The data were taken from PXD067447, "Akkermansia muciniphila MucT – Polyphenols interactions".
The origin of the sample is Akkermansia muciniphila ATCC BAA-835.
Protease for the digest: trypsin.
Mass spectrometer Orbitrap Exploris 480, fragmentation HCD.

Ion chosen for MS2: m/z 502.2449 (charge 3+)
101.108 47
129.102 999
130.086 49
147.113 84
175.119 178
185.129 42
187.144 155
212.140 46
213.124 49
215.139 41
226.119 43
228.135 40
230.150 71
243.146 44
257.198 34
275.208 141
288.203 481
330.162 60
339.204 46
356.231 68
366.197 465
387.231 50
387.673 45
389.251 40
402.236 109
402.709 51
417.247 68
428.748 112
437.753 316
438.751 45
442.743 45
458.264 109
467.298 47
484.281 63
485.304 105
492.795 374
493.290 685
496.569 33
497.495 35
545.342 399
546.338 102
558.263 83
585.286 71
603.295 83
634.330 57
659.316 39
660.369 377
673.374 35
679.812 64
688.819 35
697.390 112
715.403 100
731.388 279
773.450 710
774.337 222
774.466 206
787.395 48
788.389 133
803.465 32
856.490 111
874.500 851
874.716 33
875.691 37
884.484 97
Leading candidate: ADRTNTDPARMEK - strong, 90%
PTMs: none | Molecular formula: C59H101N21O23S | Mass error: +1.9 ppm | Share of listed intensity explained: 26% | Backbone bonds with an ion: 5 of 12 | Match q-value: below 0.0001 | Protein match: glycine--tRNA ligase (Amuc_1774, B2UMN6) | Measured neutral mass: 1503.713 Da | Residues whose order the peaks leave open: A1-N5, A9-E12
Marked peaks:
- 129.10: y1-H2O
- 366.20: y6++
- 731.39: y6
- 774.34: b7
- 147.11: y1
- 558.26: b5
- 679.81: b12++
- 330.16: b6++
- 634.33: y5
- 130.09: y1-NH3
- 101.11: imm. K
- 387.67: b7++
- 659.32: b6
- 496.57: precursor-NH3+++
Likely co-fragmented peptide: KTLDKEIR, 2+, precursor 501.80. Ions: y1 175.12, b2 230.15, y2 288.20, y3 417.25, b4 458.26, y4 545.34, y5 660.37, b6 715.40, y6 773.45, y7 874.50